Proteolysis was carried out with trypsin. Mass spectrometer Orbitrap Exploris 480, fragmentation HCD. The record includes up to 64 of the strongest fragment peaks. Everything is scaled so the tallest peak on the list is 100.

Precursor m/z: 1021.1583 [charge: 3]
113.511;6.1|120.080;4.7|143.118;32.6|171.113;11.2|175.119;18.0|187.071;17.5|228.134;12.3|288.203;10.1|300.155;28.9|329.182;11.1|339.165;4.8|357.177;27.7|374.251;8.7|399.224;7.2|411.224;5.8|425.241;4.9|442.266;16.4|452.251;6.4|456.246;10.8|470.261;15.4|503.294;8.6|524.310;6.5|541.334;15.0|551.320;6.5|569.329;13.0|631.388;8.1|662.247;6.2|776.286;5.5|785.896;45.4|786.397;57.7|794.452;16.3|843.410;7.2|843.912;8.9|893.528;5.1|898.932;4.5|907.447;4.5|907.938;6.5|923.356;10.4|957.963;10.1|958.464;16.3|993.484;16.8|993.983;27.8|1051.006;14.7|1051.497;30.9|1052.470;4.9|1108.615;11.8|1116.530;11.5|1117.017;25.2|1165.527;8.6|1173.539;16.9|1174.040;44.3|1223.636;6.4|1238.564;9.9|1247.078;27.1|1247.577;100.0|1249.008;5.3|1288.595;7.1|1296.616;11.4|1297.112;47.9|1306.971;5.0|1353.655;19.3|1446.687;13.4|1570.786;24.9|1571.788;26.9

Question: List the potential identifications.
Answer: {"GIGELVFNMDATQDPSYDNTVYKEAKR": "99%"}

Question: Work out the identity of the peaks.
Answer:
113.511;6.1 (none)|120.080;4.7 (F immonium)|143.118;32.6 (a2)|171.113;11.2 (b2)|175.119;18.0 (y1)|187.071;17.5 (internal GE)|228.134;12.3 (b3)|288.203;10.1 (none)|300.155;28.9 (internal IGE)|329.182;11.1 (a4)|339.165;4.8 (b4-H2O)|357.177;27.7 (b4)|374.251;8.7 (y3)|399.224;7.2 (internal GELV)|411.224;5.8 (none)|425.241;4.9 (none)|442.266;16.4 (a5)|452.251;6.4 (b5-H2O)|456.246;10.8 (none)|470.261;15.4 (b5)|503.294;8.6 (y4)|524.310;6.5 (none)|541.334;15.0 (a6)|551.320;6.5 (b6-H2O)|569.329;13.0 (b6)|631.388;8.1 (y5)|662.247;6.2 (none)|776.286;5.5 (none)|785.896;45.4 (y13++)|786.397;57.7 (y13++ isotope)|794.452;16.3 (y6)|843.410;7.2 (y14++)|843.912;8.9 (y14++ isotope)|893.528;5.1 (y7)|898.932;4.5 (y15-NH3++)|907.447;4.5 (y15++)|907.938;6.5 (none)|923.356;10.4 (none)|957.963;10.1 (y16++)|958.464;16.3 (y16++ isotope)|993.484;16.8 (y17++)|993.983;27.8 (y17++ isotope)|1051.006;14.7 (none)|1051.497;30.9 (none)|1052.470;4.9 (none)|1108.615;11.8 (y9)|1116.530;11.5 (none)|1117.017;25.2 (none)|1165.527;8.6 (none)|1173.539;16.9 (y20++)|1174.040;44.3 (y20++ isotope)|1223.636;6.4 (y10)|1238.564;9.9 (y21-NH3++)|1247.078;27.1 (y21++)|1247.577;100.0 (none)|1249.008;5.3 (none)|1288.595;7.1 (none)|1296.616;11.4 (y22++)|1297.112;47.9 (none)|1306.971;5.0 (none)|1353.655;19.3 (none)|1446.687;13.4 (none)|1570.786;24.9 (y13)|1571.788;26.9 (y13 isotope)

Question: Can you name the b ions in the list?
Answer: b2, b3, b4, b5 and b6.